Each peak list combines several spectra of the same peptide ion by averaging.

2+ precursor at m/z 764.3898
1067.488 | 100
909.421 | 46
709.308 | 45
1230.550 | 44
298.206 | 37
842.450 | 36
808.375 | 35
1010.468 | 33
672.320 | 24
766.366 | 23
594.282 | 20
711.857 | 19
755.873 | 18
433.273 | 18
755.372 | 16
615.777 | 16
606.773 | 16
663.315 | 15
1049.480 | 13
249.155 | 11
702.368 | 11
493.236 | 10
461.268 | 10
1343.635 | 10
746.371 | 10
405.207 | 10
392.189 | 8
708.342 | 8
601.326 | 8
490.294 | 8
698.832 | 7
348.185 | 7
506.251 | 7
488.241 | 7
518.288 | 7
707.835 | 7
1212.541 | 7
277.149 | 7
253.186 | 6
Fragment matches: y3 (392.189); y4 (493.236); y5 (594.282); y6 (709.308); y7 (808.375); y8 (909.421); y9 (1010.468); y10 (1067.488); y11 (1230.550); y11(2+) (615.777); y12 (1343.635); y12(2+) (672.320); y13(2+) (707.835); b3 (298.206); b4 (461.268); b5 (518.288); y10-18 (1049.480); y11-18 (1212.541); y11-18(2+) (606.773); y12-18(2+) (663.315); y13-18(2+) (698.832); b6-18 (601.326); b7-18 (702.368); a4 (433.273); a5 (490.294); precursor-18(2+) (755.372); internal LY-28 (249.155); internal LY (277.149); internal ALY (348.185); internal ALYG (405.207); y13(2+) iso1 (708.342); precursor-18(2+) iso1 (755.873)
Sequence: IALYGTTVDTTNMK
Est. probability: 0.99
Runners-up: none
Elemental formula: C66H110N16O23S | Backbone bonds with an ion: 11 of 13

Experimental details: Species sampled: Zea mays. The technique used to fragment the peptides was CID.